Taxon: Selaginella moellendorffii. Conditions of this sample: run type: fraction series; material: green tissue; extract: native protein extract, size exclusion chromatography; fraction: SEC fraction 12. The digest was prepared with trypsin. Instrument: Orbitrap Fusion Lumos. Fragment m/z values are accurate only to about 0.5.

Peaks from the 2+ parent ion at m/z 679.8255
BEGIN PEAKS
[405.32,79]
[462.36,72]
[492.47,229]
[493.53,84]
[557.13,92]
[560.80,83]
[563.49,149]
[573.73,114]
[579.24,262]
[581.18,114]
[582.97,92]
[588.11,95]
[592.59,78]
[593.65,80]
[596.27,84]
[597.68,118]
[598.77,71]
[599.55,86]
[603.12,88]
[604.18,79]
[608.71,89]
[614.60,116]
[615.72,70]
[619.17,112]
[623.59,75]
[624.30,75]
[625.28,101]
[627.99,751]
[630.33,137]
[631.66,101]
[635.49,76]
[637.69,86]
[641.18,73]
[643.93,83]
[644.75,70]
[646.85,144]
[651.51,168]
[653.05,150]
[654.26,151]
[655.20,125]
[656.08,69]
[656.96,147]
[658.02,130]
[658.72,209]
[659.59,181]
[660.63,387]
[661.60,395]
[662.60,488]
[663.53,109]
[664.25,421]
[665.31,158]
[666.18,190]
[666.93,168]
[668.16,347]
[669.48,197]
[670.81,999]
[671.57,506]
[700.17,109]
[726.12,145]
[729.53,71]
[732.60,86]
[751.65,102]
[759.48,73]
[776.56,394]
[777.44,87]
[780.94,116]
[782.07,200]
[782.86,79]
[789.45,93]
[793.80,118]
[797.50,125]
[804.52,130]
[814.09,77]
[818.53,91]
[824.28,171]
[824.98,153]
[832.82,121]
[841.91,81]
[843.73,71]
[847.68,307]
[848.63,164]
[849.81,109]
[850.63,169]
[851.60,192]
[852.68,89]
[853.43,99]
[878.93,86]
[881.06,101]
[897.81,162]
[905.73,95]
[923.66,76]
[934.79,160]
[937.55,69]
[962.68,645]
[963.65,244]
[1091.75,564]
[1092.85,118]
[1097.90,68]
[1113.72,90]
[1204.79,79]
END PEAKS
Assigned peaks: prec-H2O++ 670.81, y9 962.68, y10 1091.75, y7 776.56, y8 847.68, y9 13C 963.65, y4 492.47, b9-NH3 850.63, y12++ 651.51, y8 13C 848.63, y5 563.49, y10 13C 1092.85, y11++ 603.12, y7 13C 777.44, y4 13C 493.53, y11 1204.79, y3 405.32, y7-NH3 759.48, b10-NH3 937.55
Best match: GPLEDAVNASEEK [0.99]
Chemical formula: C56H91N15O24
Share of listed intensity explained: 29%
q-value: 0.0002
Measured neutral mass: 1357.636 Da